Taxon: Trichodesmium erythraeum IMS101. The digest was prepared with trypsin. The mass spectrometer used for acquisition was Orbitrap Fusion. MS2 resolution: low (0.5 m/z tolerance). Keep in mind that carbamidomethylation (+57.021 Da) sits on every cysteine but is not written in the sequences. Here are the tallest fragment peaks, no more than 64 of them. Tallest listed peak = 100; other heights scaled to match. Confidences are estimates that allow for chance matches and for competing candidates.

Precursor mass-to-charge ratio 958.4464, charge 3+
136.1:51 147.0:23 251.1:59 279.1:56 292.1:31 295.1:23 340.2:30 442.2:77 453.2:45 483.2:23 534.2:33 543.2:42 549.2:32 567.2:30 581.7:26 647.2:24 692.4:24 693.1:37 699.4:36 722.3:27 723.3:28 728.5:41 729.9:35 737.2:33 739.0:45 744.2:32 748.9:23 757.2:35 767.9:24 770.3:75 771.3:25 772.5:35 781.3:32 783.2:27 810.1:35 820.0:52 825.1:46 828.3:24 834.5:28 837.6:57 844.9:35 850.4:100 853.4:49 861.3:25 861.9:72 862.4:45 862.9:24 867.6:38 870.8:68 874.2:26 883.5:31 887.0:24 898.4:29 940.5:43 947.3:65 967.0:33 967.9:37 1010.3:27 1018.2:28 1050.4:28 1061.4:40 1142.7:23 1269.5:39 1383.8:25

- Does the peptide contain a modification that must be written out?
  Negative.

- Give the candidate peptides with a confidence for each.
  1. DYYQEQNPNPQNINSQGIVQHCVK: 0.99

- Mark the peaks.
  136.1 is Imm-Y; 147.0 is y(1); 251.1 is a(2); 279.1 is b(2); 442.2 is b(3) or y(7)^2; 543.2 is y(4); 699.4 is b(5); 748.9 is y(13)^2; 770.3 is y(6); 771.3 is y(6) iso1; 861.9 is y(15)^2; 883.5 is y(7); 940.5 is y(8); 967.0 is y(17)^2; 967.9 is b(16)^2; 1010.3 is a(8); 1269.5 is y(11)

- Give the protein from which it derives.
  Uncharacterized protein (Tery_3329, Q10Z92), residues 999 to 1022.